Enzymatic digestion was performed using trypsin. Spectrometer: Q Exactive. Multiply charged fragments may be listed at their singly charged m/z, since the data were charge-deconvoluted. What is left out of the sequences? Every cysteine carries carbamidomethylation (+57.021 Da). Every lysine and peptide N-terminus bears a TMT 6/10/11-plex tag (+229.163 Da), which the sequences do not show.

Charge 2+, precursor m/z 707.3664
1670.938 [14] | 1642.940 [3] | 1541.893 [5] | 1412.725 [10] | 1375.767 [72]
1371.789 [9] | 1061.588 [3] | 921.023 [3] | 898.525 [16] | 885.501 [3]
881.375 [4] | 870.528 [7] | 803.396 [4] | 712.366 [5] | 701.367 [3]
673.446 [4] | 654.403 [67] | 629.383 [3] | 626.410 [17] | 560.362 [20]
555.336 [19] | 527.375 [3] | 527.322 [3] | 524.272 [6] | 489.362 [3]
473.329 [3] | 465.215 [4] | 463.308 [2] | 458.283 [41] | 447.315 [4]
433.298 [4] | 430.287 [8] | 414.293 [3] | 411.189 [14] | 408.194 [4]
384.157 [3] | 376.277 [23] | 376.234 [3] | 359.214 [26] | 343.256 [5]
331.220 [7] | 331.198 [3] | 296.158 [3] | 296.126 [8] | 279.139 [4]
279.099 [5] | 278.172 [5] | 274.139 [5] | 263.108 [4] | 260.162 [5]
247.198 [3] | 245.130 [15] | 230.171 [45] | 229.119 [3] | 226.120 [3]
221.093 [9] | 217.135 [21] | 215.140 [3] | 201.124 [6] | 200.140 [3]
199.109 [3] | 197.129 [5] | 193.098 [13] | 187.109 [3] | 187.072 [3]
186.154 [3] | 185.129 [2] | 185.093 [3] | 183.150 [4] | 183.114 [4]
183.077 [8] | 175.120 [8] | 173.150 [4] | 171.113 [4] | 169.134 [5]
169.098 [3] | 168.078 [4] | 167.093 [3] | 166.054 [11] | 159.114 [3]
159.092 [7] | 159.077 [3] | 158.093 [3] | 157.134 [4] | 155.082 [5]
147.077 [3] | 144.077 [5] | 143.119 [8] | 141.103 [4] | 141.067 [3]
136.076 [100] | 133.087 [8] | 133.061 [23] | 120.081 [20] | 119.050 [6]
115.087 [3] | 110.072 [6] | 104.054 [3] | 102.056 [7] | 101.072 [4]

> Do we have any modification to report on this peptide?
No, there is none to report.

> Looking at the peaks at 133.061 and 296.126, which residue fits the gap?
The separation is 163.065, consistent with tyrosine (Y) at residue mass 163.063.

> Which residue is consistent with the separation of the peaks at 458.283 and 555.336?
gap=97.053; residue=proline (P); residue mass=97.053

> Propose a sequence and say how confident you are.
EVPVPFYGYN (prob. 99%)

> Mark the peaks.
- immonium E, 102.056
- immonium F, 120.081
- y1+, 133.061
- immonium Y, 136.076
- intact tag, 230.171
- y2-NH3+, 279.099
- y2+, 296.126
- a1+, 331.220
- b1+, 359.214
- int(YGY), 384.157
- int(PFY), 408.194
- a2+, 430.287
- b2+, 458.283
- int(PFYG), 465.215
- b3+, 555.336
- a4+, 626.410
- b4+, 654.403
- a6+, 870.528
- b6+, 898.525
- b7+, 1061.588

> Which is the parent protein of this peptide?
Alpha/beta hydrolase (H16_A2213, Q0K9L1), residues 158 to 167.

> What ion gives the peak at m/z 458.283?
The peak at m/z 458.283 is b2+: the first 2 residues (EV), charge 1+.